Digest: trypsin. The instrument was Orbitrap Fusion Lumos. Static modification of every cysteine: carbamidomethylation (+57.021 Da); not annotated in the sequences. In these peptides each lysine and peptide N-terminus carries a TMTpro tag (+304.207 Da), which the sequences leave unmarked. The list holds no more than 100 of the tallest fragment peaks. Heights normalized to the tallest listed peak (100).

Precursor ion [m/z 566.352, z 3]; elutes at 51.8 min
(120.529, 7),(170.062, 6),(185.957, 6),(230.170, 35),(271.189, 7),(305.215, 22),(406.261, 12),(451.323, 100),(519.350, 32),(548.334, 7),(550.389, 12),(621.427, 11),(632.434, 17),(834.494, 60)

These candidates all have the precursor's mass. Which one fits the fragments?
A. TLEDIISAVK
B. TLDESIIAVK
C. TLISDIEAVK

Option C.

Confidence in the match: almost certain, 99%
Labelled peaks:
305.215 → cleaved tag
406.261 → b1
451.323 → y1
519.350 → b2
550.389 → y2
621.427 → y3
632.434 → b3
834.494 → b5